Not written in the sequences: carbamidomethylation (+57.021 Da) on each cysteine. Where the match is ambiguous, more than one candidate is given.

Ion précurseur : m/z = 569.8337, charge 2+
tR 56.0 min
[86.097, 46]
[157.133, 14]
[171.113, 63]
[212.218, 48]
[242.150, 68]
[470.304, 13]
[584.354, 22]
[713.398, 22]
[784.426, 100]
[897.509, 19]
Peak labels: 86.097 imm(L/I), 171.113 b2, 242.150 b3, 470.304 y4, 584.354 y5, 713.398 y6, 784.426 y7, 897.509 y8
Candidate peptides:
1) LGALAENPVVR	almost certain, 99%
Formula: C50H87N15O15
Calculated mass: 1137.6506 Da
Precursor mass error: +2.0 ppm
Bond coverage: 6 of 10
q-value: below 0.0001
Measured neutral mass: 1137.653 Da
Order not fixed by the main ion series: L1-G2, P8-R11

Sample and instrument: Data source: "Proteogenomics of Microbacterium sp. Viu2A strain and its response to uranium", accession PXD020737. The sample under study is from Microbacterium sp. The protease here was trypsin. Instrument of acquisition: Q Exactive HF.